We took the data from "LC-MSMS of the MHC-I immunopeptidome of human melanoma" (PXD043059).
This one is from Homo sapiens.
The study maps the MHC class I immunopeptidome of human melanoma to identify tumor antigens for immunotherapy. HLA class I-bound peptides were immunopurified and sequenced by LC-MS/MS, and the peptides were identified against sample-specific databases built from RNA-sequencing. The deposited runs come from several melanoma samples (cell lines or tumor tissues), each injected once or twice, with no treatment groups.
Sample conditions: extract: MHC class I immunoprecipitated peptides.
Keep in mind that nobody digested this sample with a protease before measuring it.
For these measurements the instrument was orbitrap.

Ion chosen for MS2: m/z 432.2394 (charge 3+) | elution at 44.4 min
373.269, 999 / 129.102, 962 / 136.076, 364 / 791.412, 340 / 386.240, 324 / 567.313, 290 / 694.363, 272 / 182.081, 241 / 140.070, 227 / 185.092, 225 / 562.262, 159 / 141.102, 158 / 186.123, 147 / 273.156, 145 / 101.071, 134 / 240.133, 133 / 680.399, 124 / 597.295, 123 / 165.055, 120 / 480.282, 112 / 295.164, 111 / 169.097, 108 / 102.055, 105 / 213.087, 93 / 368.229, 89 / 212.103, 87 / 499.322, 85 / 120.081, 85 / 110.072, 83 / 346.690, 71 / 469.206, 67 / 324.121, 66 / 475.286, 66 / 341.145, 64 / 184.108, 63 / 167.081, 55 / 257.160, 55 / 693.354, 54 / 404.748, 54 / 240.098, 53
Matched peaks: 182.081 = y1 | 295.164 = y2 | 480.282 = y4 | 567.313 = y5 | 680.399 = y6 | 404.748 = y7++ | 212.103 = b2-H2O | 213.087 = b2-NH3 | 341.145 = b3-H2O | 469.206 = b4-H2O | 597.295 = b5-H2O | 101.071 = a1 | 273.156 = int. SGK | 386.240 = int. KLSG | 102.055 = Imm-E | 136.076 = Imm-Y
Peptide call: QTEQKLSGKLY
Assignment confidence: 0.99
Not ruled out: nothing close
Modified residues: none
Molecular formula: C57H95N15O19
Theoretical neutral mass: 1293.6929 Da
Precursor error: +2.7 ppm
Backbone bonds with an ion: 6 of 10
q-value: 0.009
Protein match: Kinesin-1 heavy chain (KIF5B, P33176)
Protein positions: 218-228
Protein's organism: Homo sapiens
Precursor neutral mass: 1293.696 Da
Order not shown by the fragments: Q1-Q4, G8-K9